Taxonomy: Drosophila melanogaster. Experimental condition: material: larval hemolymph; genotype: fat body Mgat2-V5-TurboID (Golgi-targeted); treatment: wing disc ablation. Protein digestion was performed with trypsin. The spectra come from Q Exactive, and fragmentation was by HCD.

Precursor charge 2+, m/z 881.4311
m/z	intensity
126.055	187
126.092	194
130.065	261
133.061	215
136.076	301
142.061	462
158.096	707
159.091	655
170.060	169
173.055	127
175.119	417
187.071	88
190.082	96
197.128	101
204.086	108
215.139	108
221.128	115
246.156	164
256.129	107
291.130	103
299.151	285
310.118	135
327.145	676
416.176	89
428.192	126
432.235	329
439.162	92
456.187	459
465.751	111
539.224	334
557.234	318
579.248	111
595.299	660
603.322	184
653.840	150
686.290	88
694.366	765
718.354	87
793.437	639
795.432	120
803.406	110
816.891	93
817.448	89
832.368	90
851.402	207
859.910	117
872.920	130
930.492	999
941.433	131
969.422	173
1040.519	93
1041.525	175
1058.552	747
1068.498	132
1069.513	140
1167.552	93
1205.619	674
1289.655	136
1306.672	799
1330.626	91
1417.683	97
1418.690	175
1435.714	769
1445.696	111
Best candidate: [Delta:H(2)C(2)]-NWETFQHVVYWAR
Match confidence: likely, 65%
Assigned peaks:
imm(Y)	136.076
imm(W)	159.091
y(1)	175.119
y(2)	246.156
a(2)	299.151
b(2)-NH3	310.118
b(2)	327.145
a(3)	428.192
y(3)	432.235
b(3)-NH3	439.162
b(3)	456.187
y(7)^2	465.751
b(4)-H2O	539.224
b(4)	557.234
y(4)	595.299
y(9)^2	603.322
y(10)^2	653.840
b(5)-H2O	686.290
y(5)	694.366
y(11)^2	718.354
y(6)	793.437
b(6)	832.368
precursor-NH3^2	872.920
y(7)	930.492
a(7)	941.433
b(7)	969.422
y(8)-NH3	1041.525
y(8)	1058.552
b(8)	1068.498
b(9)	1167.552
y(9)	1205.619
y(10)-NH3	1289.655
y(10)	1306.672
b(10)	1330.626
y(11)-NH3	1418.690
y(11)	1435.714